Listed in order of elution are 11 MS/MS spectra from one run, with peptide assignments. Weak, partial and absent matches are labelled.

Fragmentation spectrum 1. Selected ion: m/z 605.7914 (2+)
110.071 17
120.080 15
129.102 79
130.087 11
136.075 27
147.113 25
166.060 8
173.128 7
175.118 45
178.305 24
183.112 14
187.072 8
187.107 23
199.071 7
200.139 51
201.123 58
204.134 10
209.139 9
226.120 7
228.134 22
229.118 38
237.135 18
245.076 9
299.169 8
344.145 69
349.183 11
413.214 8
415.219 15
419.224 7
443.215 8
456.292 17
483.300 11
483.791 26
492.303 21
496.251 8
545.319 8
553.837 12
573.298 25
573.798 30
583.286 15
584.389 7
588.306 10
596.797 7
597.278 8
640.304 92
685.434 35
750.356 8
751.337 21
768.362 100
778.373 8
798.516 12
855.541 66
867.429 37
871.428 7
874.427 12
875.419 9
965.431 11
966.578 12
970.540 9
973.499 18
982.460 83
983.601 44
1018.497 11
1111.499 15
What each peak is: nothing assigned
Peptide call: none found

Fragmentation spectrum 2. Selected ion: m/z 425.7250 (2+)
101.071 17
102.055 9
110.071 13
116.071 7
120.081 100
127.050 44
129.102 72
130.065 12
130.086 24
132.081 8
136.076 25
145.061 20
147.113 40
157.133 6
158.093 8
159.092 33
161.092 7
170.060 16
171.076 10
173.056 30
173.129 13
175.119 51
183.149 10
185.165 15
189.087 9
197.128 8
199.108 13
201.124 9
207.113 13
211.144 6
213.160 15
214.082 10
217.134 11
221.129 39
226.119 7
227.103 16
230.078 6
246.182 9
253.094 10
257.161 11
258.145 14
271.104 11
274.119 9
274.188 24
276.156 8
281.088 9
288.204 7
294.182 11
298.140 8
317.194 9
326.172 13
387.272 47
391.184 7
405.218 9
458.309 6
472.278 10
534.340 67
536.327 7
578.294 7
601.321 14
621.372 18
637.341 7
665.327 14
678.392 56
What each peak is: immonium F at 120.08; y4+ at 534.34; y6+ at 678.39; y1+ at 175.12; y3+ at 387.27; b2+ at 173.06; y2+ at 274.19; a2+ at 145.06; y5+ at 621.37; y2-NH3+ at 257.16; y1-NH3+ at 158.09; b3+ at 230.08
Peptide call: GDGSFLVR
Assignment confidence: fairly high
Calculated mass: 849.4345 Da; Backbone bonds with an ion: 6 of 7

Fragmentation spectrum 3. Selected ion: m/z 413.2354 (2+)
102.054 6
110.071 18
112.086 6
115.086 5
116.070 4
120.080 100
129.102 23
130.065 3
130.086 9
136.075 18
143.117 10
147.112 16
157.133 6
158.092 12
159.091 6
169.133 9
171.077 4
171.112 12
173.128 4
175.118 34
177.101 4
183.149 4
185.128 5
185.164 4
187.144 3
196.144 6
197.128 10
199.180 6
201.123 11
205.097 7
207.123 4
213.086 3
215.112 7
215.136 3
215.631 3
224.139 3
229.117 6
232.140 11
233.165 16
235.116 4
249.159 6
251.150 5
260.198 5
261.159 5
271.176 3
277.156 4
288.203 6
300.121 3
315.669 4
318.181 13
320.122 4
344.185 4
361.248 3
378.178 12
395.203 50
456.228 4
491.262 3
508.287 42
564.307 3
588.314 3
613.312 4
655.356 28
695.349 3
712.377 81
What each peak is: immonium F at 120.08; y6+ at 712.38; y3+ at 395.20; y4+ at 508.29; y1+ at 175.12; y5+ at 655.36; immonium Y at 136.08; internal FL-CO at 233.17; b3+ at 318.18; y3-NH3+ at 378.18; b2+ at 171.11; y1-NH3+ at 158.09; y2+ at 232.14; a2+ at 143.12; internal GF at 205.10; y2-NH3+ at 215.11; internal LY-CO at 249.16; immonium R-NH3 at 112.09; internal FL at 261.16; internal GF-CO at 177.10; internal LY at 277.16; y4-NH3+ at 491.26; y6-NH3+ at 695.35
Peptide call: LGFLYGR
Assignment confidence: fairly high
Calculated mass: 824.4545 Da; Backbone bonds with an ion: 6 of 6

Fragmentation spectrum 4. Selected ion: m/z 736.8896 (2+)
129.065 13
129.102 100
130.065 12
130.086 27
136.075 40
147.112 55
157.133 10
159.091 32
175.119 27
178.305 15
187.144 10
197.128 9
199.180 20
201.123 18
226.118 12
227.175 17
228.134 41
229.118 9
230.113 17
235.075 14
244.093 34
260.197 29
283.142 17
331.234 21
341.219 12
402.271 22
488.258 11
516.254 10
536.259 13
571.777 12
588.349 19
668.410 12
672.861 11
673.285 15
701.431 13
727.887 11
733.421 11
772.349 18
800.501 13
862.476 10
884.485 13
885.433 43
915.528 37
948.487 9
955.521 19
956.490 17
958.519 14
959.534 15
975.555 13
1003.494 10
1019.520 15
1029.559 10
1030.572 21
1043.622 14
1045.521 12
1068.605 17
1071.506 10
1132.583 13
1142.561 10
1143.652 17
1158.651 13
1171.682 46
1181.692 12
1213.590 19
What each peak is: y1-H2O+ at 129.10; y1+ at 147.11; b8+ at 885.43; immonium W at 159.09; y2+ at 260.20; y1-NH3+ at 130.09; y4+ at 402.27; y3+ at 331.23; y5+ at 588.35; b11+ at 1213.59; b7+ at 772.35; y10+ at 1158.65; y6+ at 701.43; p-H2O++ at 727.89; b10+ at 1142.56; b9+ at 1071.51
Peptide call: EANEQISLWAALK
Assignment confidence: low

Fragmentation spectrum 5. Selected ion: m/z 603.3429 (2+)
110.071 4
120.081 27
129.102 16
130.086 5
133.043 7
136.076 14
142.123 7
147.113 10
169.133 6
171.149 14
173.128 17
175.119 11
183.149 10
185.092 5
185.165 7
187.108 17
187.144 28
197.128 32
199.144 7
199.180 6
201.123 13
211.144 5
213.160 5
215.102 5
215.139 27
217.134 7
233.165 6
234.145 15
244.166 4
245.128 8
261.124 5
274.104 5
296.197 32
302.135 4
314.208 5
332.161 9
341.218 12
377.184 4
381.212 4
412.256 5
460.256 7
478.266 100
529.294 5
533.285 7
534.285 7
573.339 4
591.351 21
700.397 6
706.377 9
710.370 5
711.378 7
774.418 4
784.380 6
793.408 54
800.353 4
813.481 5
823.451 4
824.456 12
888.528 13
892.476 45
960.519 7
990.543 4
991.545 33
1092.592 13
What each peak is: nothing assigned
Peptide call: unidentified

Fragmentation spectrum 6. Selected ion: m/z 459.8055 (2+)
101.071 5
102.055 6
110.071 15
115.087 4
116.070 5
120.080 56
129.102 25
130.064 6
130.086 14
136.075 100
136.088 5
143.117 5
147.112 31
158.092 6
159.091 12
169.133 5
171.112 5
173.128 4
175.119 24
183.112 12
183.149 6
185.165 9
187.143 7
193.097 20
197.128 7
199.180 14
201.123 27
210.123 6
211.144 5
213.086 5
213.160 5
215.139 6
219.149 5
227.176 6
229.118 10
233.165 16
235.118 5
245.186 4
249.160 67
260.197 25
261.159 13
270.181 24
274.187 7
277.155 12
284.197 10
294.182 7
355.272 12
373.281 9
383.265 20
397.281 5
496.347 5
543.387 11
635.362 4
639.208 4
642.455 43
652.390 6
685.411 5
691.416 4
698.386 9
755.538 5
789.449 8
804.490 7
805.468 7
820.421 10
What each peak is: immonium Y at 136.08; a2+ at 249.16; y6+ at 642.46; y1+ at 147.11; y1-H2O+ at 129.10; y2+ at 260.20; internal IVG at 270.18; internal IVGL at 383.27; y1-NH3+ at 130.09; y3-H2O+ at 355.27; b2+ at 277.16; y5+ at 543.39; internal GLI at 284.20; y3+ at 373.28; y7+ at 755.54; internal GLII at 397.28
Peptide call: YIVGLIIK
Assignment confidence: fairly high
Calculated mass: 917.5950 Da; Backbone bonds with an ion: 6 of 7

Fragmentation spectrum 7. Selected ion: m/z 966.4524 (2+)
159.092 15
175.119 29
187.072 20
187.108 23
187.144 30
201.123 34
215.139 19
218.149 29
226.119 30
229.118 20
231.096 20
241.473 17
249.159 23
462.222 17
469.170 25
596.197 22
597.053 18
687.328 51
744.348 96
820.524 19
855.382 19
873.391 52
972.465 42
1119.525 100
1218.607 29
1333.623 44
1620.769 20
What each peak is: nothing assigned
Peptide call: unidentified

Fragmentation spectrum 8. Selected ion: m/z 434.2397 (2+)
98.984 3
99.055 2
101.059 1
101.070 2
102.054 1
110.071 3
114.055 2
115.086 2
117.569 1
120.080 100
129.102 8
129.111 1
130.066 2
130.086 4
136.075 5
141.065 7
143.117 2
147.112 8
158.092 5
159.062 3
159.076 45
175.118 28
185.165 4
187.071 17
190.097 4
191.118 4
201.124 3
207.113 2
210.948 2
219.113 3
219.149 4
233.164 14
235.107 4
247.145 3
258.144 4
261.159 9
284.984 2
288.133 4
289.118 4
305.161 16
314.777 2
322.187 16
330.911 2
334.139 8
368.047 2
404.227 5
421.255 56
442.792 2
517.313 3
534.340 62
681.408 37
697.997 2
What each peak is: immonium F at 120.08; y4+ at 534.34; y3+ at 421.26; a2+ at 159.08; y5+ at 681.41; y1+ at 175.12; b2+ at 187.07; y2-NH3+ at 305.16; y2+ at 322.19; internal FL-CO at 233.16; internal FL at 261.16; b3+ at 334.14; y3-NH3+ at 404.23; y1-NH3+ at 158.09; internal AF-CO at 191.12; internal VF-CO at 219.15; internal AF at 219.11; y4-NH3+ at 517.31; internal VF at 247.15
Peptide call: DAFLVFR
Assignment confidence: fairly high
Calculated mass: 866.4650 Da; Backbone bonds with an ion: 5 of 6

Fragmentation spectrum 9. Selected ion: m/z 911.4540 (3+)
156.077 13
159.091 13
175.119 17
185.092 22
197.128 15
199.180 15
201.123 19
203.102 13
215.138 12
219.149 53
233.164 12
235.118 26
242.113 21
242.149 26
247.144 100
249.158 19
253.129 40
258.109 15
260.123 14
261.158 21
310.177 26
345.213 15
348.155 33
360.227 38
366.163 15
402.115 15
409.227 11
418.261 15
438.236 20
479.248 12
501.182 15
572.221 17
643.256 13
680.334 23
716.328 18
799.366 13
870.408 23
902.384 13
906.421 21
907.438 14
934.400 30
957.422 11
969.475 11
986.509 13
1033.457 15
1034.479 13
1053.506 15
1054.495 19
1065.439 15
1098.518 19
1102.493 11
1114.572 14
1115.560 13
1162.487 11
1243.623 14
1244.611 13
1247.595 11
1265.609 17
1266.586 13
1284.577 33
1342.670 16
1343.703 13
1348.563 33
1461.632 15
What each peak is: nothing assigned
Peptide call: no confident match

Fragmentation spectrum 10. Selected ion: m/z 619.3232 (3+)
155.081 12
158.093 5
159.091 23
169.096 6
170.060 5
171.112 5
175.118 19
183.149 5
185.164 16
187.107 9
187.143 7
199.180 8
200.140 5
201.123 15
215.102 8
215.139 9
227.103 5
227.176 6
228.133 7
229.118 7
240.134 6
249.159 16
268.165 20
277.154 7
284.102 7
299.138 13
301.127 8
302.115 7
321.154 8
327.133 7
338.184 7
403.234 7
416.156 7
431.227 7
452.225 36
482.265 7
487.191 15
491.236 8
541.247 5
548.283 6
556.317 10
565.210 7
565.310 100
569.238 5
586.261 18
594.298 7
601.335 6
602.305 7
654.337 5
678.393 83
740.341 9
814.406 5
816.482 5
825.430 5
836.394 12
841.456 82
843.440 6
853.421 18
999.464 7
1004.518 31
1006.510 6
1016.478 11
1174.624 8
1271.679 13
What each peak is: nothing assigned
Peptide call: no peptide assigned

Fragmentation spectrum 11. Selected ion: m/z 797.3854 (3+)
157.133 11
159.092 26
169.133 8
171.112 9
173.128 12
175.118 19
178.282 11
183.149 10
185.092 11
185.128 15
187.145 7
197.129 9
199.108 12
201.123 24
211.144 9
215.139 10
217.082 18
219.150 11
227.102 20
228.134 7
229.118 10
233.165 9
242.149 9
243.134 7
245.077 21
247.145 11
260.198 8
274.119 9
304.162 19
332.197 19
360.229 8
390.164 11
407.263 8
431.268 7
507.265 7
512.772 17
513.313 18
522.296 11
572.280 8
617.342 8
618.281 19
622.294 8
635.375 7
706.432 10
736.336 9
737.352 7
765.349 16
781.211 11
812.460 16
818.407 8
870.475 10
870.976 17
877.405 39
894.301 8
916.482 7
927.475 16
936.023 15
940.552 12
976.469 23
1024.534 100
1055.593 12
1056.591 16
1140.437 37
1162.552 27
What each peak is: nothing assigned
Peptide call: no reliable match

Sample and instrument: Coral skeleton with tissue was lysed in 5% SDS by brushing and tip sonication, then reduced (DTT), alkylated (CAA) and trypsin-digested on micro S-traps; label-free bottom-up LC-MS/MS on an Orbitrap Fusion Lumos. Recorded for this sample: organism: Dichocoenia stokesii; material: coral nubbin (tissue with skeleton). The protein sample was treated with trypsin for digestion. The instrument in this experiment was Orbitrap Fusion Lumos.